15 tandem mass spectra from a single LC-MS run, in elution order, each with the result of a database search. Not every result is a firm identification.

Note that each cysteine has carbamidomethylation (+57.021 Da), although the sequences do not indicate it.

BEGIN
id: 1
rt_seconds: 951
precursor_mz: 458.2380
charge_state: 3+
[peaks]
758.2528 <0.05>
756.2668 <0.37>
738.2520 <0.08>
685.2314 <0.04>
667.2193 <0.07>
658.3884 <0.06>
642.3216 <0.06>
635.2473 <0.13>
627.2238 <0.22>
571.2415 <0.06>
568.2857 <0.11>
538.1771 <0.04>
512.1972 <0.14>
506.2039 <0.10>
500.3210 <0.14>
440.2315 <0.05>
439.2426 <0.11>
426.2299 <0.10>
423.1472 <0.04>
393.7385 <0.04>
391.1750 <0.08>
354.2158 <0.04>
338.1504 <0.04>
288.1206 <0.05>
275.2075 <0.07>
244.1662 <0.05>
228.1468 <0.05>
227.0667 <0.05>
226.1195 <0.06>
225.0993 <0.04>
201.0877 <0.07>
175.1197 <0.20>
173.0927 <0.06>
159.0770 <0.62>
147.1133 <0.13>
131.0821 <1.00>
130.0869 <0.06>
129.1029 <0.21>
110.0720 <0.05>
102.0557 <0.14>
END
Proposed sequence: RAPNEM[Oxidation]SAPQKK
Match confidence: 0.90
Next best: none found
Mods: oxidation on M6
Peak labels: {"y1+": 147.1133, "y2+": 275.2075, "y4+": 500.3210, "y6+": 658.3884, "b2+": 228.1468, "b4+": 439.2426, "b5+": 568.2857, "y1-H2O+": 129.1029, "y1-NH3+": 130.0869, "imm(E)": 102.0557}

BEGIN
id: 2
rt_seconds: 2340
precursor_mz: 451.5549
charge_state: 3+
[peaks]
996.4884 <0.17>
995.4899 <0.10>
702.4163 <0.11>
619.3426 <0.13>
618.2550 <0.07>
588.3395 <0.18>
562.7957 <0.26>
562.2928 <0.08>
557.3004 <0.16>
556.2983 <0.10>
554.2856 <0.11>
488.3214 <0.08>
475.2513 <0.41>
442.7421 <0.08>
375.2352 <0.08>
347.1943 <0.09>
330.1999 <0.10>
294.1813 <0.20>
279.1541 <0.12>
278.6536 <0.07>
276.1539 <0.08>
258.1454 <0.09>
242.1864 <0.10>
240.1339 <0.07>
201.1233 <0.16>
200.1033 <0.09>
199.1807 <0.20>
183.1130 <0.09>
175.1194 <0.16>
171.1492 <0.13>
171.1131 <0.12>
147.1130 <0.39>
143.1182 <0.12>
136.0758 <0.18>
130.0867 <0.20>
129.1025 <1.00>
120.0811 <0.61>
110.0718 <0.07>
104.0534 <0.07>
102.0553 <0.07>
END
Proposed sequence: MKDQDFLGAAEK
Match confidence: 0.99
Next best: none found
Mods: none
Peak labels: {"y1+": 147.1130, "y2+": 276.1539, "y3+": 347.1943, "y5+": 475.2513, "y6+": 588.3395, "b5+": 618.2550, "y1-H2O+": 129.1025, "y1-NH3+": 130.0867, "y2-H2O+": 258.1454, "internal GAA": 200.1033, "imm(E)": 102.0553, "imm(M)": 104.0534, "imm(F)": 120.0811}

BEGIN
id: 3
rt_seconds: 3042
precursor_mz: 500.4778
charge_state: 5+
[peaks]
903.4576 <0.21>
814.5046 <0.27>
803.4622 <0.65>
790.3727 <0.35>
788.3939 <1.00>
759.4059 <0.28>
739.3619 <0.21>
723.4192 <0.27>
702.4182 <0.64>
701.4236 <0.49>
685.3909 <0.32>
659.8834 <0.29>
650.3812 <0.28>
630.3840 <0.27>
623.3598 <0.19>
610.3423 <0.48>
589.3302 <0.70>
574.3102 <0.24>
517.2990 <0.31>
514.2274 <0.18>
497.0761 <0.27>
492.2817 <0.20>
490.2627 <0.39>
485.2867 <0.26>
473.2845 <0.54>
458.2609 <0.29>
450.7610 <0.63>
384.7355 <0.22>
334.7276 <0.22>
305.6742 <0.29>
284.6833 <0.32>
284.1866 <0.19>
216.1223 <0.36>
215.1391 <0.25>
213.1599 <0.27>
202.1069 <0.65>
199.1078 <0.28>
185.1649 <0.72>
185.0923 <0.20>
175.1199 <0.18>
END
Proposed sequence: QTTSNVGHLNKPSVQALIHGLQR
Match confidence: 0.90
Next best: none found
Mods: none
Peak labels: {"y1+": 175.1199, "y4+": 473.2845, "y5+": 610.3423, "y5++": 305.6742, "y6+": 723.4192, "y12++": 659.8834, "y17+++": 623.3598, "b5-H2O+": 514.2274, "p-NH3^5": 497.0761}
Probable second peptide in the scan: AKEDLKIALGALEK/3 at m/z 500.30, with y5+ 517.2990, y6+ 630.3840, b6+ 685.3909, y7+ 701.4236, y8+ 814.5046

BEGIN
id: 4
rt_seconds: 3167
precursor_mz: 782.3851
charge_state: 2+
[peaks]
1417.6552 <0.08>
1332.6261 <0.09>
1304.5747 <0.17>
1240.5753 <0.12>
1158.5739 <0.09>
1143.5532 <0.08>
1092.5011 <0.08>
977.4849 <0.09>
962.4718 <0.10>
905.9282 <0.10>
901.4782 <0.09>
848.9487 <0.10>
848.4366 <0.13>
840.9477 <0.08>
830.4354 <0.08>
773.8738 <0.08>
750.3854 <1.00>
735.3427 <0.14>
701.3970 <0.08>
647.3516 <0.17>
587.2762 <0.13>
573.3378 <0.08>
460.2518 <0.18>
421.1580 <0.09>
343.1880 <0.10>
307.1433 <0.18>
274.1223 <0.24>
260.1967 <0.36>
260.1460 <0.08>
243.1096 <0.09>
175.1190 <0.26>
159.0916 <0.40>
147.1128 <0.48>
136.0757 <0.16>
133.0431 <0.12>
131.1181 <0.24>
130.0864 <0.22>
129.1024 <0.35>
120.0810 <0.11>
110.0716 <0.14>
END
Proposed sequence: RWPM[Oxidation]PGFEASELK
Match confidence: 0.90
Next best: none found
Mods: oxidation on M4
Peak labels: {"y1+": 147.1128, "y2+": 260.1967, "y9+": 977.4849, "b2+": 343.1880, "b4+": 587.2762, "b11+": 1304.5747, "b12+": 1417.6552, "y1-H2O+": 129.1024, "y1-NH3+": 130.0864, "b11-CH4SO+": 1240.5753, "p-CH4SO++": 750.3854, "p-NH3++": 773.8738, "imm(F)": 120.0810, "imm(W)": 159.0916}

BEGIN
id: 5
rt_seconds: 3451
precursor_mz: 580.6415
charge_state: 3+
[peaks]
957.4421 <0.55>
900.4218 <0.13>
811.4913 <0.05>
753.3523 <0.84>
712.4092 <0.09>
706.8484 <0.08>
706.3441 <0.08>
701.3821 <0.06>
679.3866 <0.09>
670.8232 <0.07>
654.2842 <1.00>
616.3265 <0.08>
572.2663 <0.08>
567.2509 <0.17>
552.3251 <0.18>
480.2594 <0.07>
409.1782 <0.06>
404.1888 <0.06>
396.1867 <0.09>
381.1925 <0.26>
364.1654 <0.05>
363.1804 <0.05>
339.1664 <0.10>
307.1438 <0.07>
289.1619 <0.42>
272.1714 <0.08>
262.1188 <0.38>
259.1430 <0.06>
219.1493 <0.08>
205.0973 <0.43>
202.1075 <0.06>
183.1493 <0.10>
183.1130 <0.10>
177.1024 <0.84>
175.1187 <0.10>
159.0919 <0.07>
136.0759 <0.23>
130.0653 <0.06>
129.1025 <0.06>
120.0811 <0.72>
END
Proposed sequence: [Gln->pyro-Glu]-QVQGLYDAAVAAGHTKK
Match confidence: 0.90
Next best: none found
Mods: cyclisation to pyroglutamate on the N-terminus
Peak labels: {"y7+": 712.4092, "y8+": 811.4913, "y12++": 616.3265, "y14++": 701.3821, "b3+": 339.1664, "b4+": 396.1867, "y1-H2O+": 129.1025, "y5-H2O+": 552.3251, "a2+": 183.1130, "imm(Y)": 136.0759}
Probable second peptide in the scan: GFGFVSYDNR/2 at m/z 581.27, with y1+ 175.1187, b2+ 205.0973, b3+ 262.1188, y2+ 289.1619, y3+ 404.1888, y4+ 567.2509, y5+ 654.2842, y6+ 753.3523, y7+ 900.4218, y8+ 957.4421

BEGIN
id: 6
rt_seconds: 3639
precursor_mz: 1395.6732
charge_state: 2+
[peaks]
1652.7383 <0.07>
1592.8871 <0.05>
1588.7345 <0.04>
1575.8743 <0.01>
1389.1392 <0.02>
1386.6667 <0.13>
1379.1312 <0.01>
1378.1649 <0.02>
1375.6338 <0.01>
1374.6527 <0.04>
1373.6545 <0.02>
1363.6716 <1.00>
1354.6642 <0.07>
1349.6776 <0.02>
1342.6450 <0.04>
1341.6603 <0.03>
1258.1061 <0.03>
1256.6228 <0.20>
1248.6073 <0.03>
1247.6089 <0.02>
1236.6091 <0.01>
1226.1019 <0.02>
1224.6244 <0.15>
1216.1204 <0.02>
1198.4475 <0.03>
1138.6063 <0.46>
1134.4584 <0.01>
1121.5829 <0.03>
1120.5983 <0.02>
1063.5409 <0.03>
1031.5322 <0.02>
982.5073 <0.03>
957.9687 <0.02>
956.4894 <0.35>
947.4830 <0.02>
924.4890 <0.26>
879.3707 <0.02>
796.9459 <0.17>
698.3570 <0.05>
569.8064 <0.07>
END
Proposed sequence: YDGTVEVDGM[Oxidation]DLILDGQRVPTSHTR
Match confidence: 0.90
Next best: none found
Mods: oxidation on M10
Peak labels: {"y6+": 698.3570, "y10+": 1138.6063, "y14+": 1592.8871, "y14++": 796.9459, "y17++": 956.4894, "y19++": 1063.5409, "y23++": 1256.6228, "b8+": 879.3707, "b11+": 1198.4475, "b15+": 1652.7383, "y10-H2O+": 1120.5983, "y10-NH3+": 1121.5829, "y11-NH3+": 1236.6091, "y12-NH3+": 1349.6776, "y14-NH3+": 1575.8743, "y17-CH4SO++": 924.4890, "y17-H2O++": 947.4830, "y19-CH4SO++": 1031.5322, "y23-CH4SO++": 1224.6244, "y23-H2O++": 1247.6089, "b11-CH4SO+": 1134.4584, "b15-CH4SO+": 1588.7345, "p-CH4SO++": 1363.6716, "p-H2O++": 1386.6667}

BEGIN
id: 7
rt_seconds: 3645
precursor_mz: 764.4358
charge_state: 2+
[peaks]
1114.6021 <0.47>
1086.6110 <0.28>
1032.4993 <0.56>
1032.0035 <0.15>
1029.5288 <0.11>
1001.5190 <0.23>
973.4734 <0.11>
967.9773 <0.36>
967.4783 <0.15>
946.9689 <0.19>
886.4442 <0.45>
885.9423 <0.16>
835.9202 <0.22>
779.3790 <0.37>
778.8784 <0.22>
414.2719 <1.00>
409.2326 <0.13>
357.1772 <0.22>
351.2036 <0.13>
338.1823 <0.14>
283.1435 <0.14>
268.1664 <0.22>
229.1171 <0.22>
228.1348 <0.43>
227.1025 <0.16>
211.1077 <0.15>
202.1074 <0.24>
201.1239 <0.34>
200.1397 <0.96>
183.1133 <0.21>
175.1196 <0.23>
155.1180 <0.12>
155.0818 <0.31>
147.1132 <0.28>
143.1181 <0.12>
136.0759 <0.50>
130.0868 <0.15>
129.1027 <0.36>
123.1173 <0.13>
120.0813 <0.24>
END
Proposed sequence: RFGLNGGEAVIPGLK
Match confidence: 0.60
Next best: none found
Peak labels: {"y1+": 147.1132, "y4+": 414.2719, "b10+": 1001.5190, "b11+": 1114.6021, "y1-H2O+": 129.1027, "y1-NH3+": 130.0868, "a11+": 1086.6110, "internal IPG": 268.1664, "internal GEAV": 357.1772, "imm(F)": 120.0813}

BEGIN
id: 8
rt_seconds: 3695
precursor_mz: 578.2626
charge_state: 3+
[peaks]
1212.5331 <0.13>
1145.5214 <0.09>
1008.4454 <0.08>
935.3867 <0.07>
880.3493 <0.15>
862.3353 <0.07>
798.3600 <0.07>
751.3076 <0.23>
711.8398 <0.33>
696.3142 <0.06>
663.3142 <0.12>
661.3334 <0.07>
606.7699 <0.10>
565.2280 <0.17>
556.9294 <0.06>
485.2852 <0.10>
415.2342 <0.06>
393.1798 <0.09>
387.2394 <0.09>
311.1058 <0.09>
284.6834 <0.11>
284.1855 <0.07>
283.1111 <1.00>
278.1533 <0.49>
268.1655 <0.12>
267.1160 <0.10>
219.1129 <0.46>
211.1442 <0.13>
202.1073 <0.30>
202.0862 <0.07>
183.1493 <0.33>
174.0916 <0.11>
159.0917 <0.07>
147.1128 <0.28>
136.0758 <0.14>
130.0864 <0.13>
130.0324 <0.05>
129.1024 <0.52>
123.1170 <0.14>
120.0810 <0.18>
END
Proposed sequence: M[Oxidation]YPLGFKEWGDDMK
Match confidence: 0.99
Next best: none found
Mods: oxidation on M1
Peak labels: {"y1+": 147.1128, "y2+": 278.1533, "y3+": 393.1798, "y5+": 565.2280, "y6+": 751.3076, "y7+": 880.3493, "y8+": 1008.4454, "y10+": 1212.5331, "y10++": 606.7699, "y11++": 663.3142, "y12++": 711.8398, "b2+": 311.1058, "y1-H2O+": 129.1024, "y1-NH3+": 130.0864, "y7-H2O+": 862.3353, "b6-CH4SO+": 661.3334, "a2+": 283.1111, "p-CH4SO+++": 556.9294, "internal PL-CO": 183.1493, "internal PL": 211.1442, "internal PLG": 268.1655, "internal PLGF": 415.2342, "imm(F)": 120.0810, "imm(Y)": 136.0758, "imm(W)": 159.0917}

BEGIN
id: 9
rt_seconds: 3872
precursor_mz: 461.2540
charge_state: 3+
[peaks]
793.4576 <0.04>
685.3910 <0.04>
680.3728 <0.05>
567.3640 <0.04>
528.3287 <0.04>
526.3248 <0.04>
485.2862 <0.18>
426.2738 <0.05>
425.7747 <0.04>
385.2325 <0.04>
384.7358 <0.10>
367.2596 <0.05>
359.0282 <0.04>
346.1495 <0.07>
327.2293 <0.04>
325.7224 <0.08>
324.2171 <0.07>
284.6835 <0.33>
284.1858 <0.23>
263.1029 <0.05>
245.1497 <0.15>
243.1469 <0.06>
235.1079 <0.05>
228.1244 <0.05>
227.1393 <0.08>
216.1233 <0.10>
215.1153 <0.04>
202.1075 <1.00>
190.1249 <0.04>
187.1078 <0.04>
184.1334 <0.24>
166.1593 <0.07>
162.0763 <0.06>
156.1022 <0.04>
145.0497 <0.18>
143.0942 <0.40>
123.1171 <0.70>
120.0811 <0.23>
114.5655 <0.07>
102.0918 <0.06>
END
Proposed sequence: FDVAGVLYDKVR
Match confidence: 0.90
Next best: none found
Mods: none
Peak labels: {"y5+": 680.3728, "y6+": 793.4576, "b2+": 263.1029, "a2+": 235.1079, "imm(F)": 120.0811}

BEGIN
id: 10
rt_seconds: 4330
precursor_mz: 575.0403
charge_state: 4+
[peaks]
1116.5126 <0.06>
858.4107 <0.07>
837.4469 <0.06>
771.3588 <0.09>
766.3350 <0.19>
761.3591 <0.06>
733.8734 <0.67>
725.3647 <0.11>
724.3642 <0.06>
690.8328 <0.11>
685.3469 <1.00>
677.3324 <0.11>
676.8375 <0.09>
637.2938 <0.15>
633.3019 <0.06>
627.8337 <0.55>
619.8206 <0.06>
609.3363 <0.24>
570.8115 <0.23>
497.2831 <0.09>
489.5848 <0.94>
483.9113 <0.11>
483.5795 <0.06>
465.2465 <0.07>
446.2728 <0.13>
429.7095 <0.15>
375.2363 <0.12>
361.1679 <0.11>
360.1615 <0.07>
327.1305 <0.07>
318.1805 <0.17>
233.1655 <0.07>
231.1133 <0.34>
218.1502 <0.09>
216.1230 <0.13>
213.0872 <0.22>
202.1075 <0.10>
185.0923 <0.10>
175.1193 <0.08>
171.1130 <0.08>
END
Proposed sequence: VAFIPDLGMDVIQQHHYDAK
Match confidence: 0.90
Next best: none found
Mods: none
Peak labels: {"y2+": 218.1502, "y5+": 633.3019, "y10++": 619.8206, "y11++": 677.3324, "y13++": 771.3588, "b2+": 171.1130, "b3+": 318.1805}

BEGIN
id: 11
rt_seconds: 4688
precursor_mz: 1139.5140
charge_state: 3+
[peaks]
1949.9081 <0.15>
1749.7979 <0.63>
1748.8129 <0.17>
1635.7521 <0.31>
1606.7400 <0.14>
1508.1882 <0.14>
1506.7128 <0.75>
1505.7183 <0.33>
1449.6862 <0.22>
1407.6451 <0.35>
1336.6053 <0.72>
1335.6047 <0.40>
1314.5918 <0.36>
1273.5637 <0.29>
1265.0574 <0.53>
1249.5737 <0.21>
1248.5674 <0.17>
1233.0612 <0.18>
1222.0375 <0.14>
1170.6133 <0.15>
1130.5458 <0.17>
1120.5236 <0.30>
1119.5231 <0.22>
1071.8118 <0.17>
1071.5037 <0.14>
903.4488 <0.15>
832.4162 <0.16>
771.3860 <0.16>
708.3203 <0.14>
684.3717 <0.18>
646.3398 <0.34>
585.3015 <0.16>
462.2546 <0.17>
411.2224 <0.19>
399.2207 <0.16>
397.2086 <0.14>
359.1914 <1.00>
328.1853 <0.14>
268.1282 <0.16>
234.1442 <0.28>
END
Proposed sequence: GM[Oxidation]PTSLWVSTTQDLGDDM[Oxidation]TANLRADMDIDSK
Match confidence: 0.90
Next best: none found
Mods: oxidation on M2 and oxidation on M18
Peak labels: {"y2+": 234.1442, "y4+": 462.2546, "y6+": 708.3203, "y13+": 1449.6862, "y23++": 1265.0574, "y24++": 1314.5918, "y29++": 1606.7400, "y23-CH4SO++": 1233.0612, "internal PTSL": 399.2207, "internal PTSLW": 585.3015, "internal PTSLWV": 684.3717}

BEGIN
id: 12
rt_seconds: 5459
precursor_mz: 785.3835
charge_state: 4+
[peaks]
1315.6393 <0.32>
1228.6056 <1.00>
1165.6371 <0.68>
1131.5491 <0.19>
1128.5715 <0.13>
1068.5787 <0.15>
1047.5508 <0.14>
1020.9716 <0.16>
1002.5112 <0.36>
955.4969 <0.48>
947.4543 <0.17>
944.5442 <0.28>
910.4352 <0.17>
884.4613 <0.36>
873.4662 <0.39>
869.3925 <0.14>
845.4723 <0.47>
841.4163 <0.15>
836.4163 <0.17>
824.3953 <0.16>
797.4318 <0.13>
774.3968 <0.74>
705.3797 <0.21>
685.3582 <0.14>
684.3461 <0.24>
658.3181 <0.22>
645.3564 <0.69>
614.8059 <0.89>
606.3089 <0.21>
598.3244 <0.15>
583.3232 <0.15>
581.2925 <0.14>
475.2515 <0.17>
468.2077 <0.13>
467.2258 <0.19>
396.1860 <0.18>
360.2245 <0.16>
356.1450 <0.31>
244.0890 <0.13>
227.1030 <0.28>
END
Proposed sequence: GFQEILSGAHDDLPEGAFYM[Oxidation]VGDIASVGVK
Match confidence: 0.60
Next best: none found
Peak labels: {"y9+": 845.4723, "y10+": 944.5442, "b17++": 869.3925}
Probable second peptide in the scan: ENLGALGWSLSPEEVEGLDAAAK/3 at m/z 786.06, with y4+ 360.2245, y5+ 475.2515, y7+ 645.3564, y8+ 774.3968, b8+ 841.4163, y9+ 873.4662, y10+ 1002.5112, b11+ 1128.5715, y11+ 1131.5491, y12+ 1228.6056, y13+ 1315.6393

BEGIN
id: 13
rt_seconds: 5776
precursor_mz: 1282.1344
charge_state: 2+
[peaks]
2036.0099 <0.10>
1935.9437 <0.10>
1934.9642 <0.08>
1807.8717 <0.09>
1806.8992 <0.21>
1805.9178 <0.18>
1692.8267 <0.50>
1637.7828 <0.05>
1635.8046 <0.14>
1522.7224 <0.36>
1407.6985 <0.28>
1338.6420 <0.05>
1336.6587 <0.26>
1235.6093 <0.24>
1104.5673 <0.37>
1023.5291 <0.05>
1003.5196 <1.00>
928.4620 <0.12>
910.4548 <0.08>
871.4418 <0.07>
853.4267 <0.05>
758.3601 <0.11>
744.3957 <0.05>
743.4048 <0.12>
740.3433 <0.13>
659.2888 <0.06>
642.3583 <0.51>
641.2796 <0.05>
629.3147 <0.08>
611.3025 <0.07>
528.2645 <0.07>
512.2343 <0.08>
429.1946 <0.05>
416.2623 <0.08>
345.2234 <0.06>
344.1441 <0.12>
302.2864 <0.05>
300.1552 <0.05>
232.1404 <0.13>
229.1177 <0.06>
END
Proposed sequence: VEDLATELGLDATMTPYTPEALGR
Match confidence: 0.99
Next best: none found
Mods: none
Peak labels: {"y2+": 232.1404, "y3+": 345.2234, "y4+": 416.2623, "y6+": 642.3583, "y7+": 743.4048, "y9+": 1003.5196, "y10+": 1104.5673, "y11+": 1235.6093, "y12+": 1336.6587, "y13+": 1407.6985, "y14+": 1522.7224, "y15+": 1635.8046, "y16+": 1692.8267, "y17+": 1805.9178, "y18+": 1934.9642, "y19+": 2036.0099, "b2+": 229.1177, "b3+": 344.1441, "b5+": 528.2645, "b6+": 629.3147, "b7+": 758.3601, "b8+": 871.4418, "b9+": 928.4620, "b6-H2O+": 611.3025, "b7-H2O+": 740.3433, "b8-H2O+": 853.4267, "b9-H2O+": 910.4548, "b10-H2O+": 1023.5291, "internal DLA": 300.1552, "internal EDLA": 429.1946}

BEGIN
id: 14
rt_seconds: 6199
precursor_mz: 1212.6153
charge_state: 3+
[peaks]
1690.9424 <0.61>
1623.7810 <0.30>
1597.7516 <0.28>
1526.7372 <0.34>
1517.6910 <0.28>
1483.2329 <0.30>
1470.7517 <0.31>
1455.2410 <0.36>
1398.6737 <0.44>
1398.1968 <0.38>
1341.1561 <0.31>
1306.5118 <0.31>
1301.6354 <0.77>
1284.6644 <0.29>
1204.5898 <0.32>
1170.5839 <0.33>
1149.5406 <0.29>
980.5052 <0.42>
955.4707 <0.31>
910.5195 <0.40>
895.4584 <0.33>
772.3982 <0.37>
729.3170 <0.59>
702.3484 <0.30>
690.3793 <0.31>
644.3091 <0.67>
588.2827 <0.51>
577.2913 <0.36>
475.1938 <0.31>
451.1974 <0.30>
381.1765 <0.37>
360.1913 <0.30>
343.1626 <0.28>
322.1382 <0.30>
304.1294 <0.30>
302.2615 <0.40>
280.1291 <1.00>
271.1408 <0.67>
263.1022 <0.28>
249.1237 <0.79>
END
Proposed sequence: AAQM[Oxidation]GILALMVHEELNNKPYVINDLLGAGYTFN
Match confidence: 0.90
Next best: none found
Mods: oxidation on M4
Peak labels: {"y2+": 280.1291, "y3+": 381.1765, "y7+": 729.3170, "y9+": 955.4707, "b3+": 271.1408, "b5+": 475.1938, "b6+": 588.2827, "b8+": 772.3982, "b24++": 1341.1561, "y2-NH3+": 263.1022, "y23-H2O++": 1301.6354, "internal GYT-H2O": 304.1294, "internal GYT": 322.1382, "internal IND": 343.1626, "internal PYV": 360.1913}

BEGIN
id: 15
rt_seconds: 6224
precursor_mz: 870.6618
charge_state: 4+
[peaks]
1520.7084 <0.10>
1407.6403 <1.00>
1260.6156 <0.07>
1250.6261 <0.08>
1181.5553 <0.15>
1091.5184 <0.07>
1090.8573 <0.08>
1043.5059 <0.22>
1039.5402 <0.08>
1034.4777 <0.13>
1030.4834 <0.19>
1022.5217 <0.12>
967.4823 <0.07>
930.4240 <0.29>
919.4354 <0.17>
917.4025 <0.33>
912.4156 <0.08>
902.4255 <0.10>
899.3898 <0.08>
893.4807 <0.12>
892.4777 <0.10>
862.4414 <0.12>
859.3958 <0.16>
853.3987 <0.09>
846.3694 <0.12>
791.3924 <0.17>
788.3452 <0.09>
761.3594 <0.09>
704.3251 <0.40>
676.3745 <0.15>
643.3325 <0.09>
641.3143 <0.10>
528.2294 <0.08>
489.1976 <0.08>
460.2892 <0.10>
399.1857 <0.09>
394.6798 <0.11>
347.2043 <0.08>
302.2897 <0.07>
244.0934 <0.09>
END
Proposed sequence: M[Oxidation]LQDGIDGAIPSVDELM[Oxidation]AAIPEFDQDTDIATR
Match confidence: 0.90
Next best: none found
Mods: oxidation on M1 and oxidation on M17
Peak labels: {"y3+": 347.2043, "y4+": 460.2892, "y7+": 791.3924, "y9+": 1034.4777, "y10+": 1181.5553, "y12+": 1407.6403, "y12++": 704.3251, "b8+": 846.3694, "b9+": 917.4025, "b10+": 1030.4834, "y8-NH3+": 902.4255, "b9-H2O+": 899.3898, "internal QD": 244.0934, "internal PSVD": 399.1857, "internal PEFD": 489.1976, "internal PSVDE": 528.2294, "internal PSVDEL": 641.3143}

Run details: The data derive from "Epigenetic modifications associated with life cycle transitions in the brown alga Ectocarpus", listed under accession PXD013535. Taxonomy: Ectocarpus siliculosus. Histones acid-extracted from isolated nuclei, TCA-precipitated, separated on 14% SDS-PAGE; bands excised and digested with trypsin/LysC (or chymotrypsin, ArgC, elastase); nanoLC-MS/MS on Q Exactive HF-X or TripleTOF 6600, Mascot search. Conditions of this sample: strain: Ec32; material: histones from isolated nuclei; extract: acid-extracted histones, SDS-PAGE gel band, protease digest. The sample was digested using trypsin. Acquisition: HCD on Q Exactive HF-X.